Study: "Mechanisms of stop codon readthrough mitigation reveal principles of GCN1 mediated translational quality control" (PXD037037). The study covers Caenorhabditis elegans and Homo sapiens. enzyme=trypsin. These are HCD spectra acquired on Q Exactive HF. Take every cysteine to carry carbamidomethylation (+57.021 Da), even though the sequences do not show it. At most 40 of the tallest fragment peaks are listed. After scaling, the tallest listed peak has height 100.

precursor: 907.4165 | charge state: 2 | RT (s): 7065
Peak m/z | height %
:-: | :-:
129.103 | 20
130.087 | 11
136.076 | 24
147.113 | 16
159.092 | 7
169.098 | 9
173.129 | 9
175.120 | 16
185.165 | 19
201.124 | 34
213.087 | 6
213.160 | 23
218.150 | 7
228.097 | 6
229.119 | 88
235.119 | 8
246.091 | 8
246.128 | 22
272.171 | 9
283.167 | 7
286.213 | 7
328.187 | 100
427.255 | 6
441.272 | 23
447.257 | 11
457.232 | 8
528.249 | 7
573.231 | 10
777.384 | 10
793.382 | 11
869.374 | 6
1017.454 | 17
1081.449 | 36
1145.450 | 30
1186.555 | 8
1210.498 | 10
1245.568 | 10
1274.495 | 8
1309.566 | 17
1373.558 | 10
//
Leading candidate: DLVIVEPDEEM[Oxidation]M[Oxidation]SFK
Est. probability: 99%
Could also be: none
PTMs: oxidation on M11 and oxidation on M12; Elemental formula: C78H124N16O29S2; Calculated monoisotopic mass: 1812.8162 Da; Precursor mass error: +1.3 ppm; Bonds covered: 7 of 14; Order not fixed by the main ion series: D1-L2, P7-M11, M12-F14
Interpreted peaks:
y1 147.113
y4 528.249
y9 1145.450
y9²⁺ 573.231
y10 1274.495
y11 1373.558
b2 229.119
b3 328.187
b4 441.272
y1-H2O 129.103
y1-NH3 130.087
y7-CH4SO 869.374
y9-CH4SO 1081.449
y10-CH4SO 1210.498
y11-CH4SO 1309.566
a2 201.124
internal LV-CO 185.165
internal PD 213.087
internal LV 213.160